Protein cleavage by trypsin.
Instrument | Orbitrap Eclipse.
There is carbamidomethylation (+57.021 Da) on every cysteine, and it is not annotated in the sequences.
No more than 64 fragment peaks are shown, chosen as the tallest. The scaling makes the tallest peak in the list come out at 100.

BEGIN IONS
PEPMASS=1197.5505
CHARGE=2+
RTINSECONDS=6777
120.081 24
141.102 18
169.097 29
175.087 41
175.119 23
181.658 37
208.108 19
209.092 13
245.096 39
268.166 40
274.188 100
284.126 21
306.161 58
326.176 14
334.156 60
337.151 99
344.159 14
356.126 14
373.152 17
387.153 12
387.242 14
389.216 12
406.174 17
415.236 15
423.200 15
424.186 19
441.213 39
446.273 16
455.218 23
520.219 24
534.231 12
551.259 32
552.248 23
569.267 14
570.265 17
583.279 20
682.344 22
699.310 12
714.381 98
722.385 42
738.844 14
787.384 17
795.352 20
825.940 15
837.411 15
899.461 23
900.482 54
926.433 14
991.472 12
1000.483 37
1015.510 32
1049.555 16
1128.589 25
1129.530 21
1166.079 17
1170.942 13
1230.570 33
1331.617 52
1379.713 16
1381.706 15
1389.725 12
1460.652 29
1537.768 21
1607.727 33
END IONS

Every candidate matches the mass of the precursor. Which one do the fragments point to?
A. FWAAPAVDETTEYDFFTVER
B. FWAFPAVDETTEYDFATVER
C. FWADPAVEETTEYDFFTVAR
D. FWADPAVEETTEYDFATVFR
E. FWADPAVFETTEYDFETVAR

It is E, FWADPAVFETTEYDFETVAR. Compare the matched b and y ions: 2 for A, 9 for B, 6 for C, 5 for D and 13 for E.

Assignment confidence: 0.99
Assigned peaks:
| m/z | ion |
|---|---|
| 120.08 | immonium F |
| 175.12 | y1 |
| 268.17 | int(PAV) |
| 284.13 | int(ADP) |
| 306.16 | a2 |
| 334.16 | b2 |
| 373.15 | int(WAD) |
| 415.24 | int(PAVF) |
| 446.27 | y4 |
| 520.22 | b4 |
| 722.39 | y6 |
| 787.38 | b7 |
| 795.35 | y13-H2O²⁺ |
| 837.41 | y7 |
| 1000.48 | y8 |
| 1129.53 | y9 |
| 1230.57 | y10 |
| 1331.62 | y11 |
| 1460.65 | y12 |
| 1607.73 | y13 |
Likely also present: QPQSQPM[+15.9949]PVEEQVVSIFLGTGGHLDSVPVEDVR (3+, m/z 1197.60): y2 274.19, y3 389.22, b4 441.21, b5 569.27, y6 714.38, y8 900.48, y9 1015.51, y10 1128.59, y15 1537.77